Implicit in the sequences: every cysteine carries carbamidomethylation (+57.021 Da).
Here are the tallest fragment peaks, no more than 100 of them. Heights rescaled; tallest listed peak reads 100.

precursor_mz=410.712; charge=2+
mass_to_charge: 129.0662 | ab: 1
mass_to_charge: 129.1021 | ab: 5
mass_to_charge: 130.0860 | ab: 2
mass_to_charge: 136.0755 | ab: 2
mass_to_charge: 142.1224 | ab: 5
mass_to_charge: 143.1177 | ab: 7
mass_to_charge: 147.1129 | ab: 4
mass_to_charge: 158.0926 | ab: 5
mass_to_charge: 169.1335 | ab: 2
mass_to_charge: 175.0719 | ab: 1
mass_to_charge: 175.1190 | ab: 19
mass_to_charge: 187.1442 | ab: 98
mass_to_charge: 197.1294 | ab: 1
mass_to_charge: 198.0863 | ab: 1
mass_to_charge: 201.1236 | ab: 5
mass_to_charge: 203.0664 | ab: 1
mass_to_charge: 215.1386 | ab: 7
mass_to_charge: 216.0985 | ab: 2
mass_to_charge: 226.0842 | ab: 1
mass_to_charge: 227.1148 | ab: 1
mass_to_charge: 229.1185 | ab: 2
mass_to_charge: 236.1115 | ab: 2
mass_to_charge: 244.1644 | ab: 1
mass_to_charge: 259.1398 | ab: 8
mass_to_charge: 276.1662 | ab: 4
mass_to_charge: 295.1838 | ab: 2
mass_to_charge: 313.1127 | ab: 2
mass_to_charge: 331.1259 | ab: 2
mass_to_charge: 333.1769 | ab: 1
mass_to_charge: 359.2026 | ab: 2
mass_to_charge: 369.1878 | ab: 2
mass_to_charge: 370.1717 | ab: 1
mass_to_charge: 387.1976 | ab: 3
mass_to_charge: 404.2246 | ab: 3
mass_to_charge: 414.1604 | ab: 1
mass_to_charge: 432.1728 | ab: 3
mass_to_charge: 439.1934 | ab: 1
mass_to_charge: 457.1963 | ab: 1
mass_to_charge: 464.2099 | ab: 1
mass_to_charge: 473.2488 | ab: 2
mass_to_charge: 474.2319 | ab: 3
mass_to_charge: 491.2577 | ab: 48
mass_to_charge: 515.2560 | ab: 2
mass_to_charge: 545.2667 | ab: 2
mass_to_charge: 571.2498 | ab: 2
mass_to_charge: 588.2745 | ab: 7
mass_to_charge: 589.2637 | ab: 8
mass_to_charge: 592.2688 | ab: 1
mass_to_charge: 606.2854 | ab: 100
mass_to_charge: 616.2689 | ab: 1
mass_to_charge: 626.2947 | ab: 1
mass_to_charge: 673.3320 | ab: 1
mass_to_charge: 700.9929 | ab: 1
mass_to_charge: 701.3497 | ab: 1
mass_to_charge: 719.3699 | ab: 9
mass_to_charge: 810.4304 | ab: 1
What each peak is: 175.1190 y1 +R | 276.1662 y2 +T | 404.2246 y3 +Q | 491.2577 y4 +S | 606.2854 y5 +D | 719.3699 y6 +L | 215.1386 b2 +TL | 158.0926 y1-NH3 | 259.1398 y2-NH3 | 387.1976 y3-NH3 | 473.2488 y4-H2O | 474.2319 y4-NH3 | 588.2745 y5-H2O | 589.2637 y5-NH3 | 701.3497 y6-H2O | 197.1294 b2-H2O | 187.1442 a2 | 175.0719 DS-CO internal | 198.0863 SQ-H2O internal | 201.1236 LD-CO internal | 203.0664 DS internal | 216.0985 SQ internal | 229.1185 LD internal | 313.1127 DSQ-H2O internal | 331.1259 DSQ internal | 432.1728 DSQT internal
Ranked matches:
1. TLDSQTR	high
Mods: none
Elemental formula: C32H57N11O14
Explained intensity: 85%
Backbone bonds with an ion: 6 of 6
Source protein: Large proline-rich protein BAG6 (BAG6, P46379)
Position in protein: 23-29
Residues whose order the peaks leave open: none

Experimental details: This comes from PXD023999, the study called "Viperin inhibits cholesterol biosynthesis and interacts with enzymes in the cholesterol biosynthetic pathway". This sample is of Homo sapiens origin. The study asks how the antiviral protein viperin affects cholesterol biosynthesis and which proteins it binds. FLAG-tagged viperin or empty vector was expressed in HEK293T cells, and anti-FLAG immunoprecipitates were analysed by label-free proteomics in triplicate to define the viperin interactome. The sample: strain: HEK293T; material: cells; genotype: 3x-FLAG empty vector; treatment: anti-FLAG pull-down; extract: anti-FLAG immunoprecipitation. Peptides were generated by digestion with trypsin. The measurements used Orbitrap Fusion as the mass spectrometer and HCD for fragmentation.